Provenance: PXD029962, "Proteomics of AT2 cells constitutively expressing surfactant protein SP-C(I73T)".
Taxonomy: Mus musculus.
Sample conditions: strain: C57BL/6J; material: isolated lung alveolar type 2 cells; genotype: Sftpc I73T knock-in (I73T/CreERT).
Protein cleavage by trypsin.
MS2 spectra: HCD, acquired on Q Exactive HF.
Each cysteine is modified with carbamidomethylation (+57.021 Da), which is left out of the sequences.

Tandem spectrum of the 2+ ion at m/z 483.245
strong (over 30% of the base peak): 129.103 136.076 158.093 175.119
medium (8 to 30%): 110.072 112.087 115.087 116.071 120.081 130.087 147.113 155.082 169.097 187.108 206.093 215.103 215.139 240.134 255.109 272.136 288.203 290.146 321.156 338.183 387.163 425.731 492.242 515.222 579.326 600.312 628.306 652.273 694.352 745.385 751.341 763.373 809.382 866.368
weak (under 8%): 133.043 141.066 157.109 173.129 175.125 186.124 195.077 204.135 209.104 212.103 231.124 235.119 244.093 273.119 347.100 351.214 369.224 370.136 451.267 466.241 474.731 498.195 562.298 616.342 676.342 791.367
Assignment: DRDQIYR
Estimated probability: 99%
Intensity explained: 49%
Bond coverage: 6 of 6
Protein match: Transformer-2 protein homolog beta (Tra2b, P62996)
Species: Mus musculus
Specificity: one end was not made by the enzyme
Explained peaks: 175.119 is y1, 136.076 is Y immonium, 158.093 is y1-NH3, 694.352 is y5, 579.326 is y4, 515.222 is b4, 255.109 is b2-NH3, 338.183 is y2, 425.731 is y6 2+, 387.163 is b3, 321.156 is y2-NH3, 600.312 is a5, 628.306 is b5, 763.373 is a6, 112.087 is R-NH3 immonium, 272.136 is b2, 474.731 is parent-NH3 2+, 791.367 is b6, 157.109 is y1-H2O, 498.195 is b4-NH3, 676.342 is y5-H2O, 244.093 is int(DQ), 451.267 is y3, 562.298 is y4-NH3, 370.136 is b3-NH3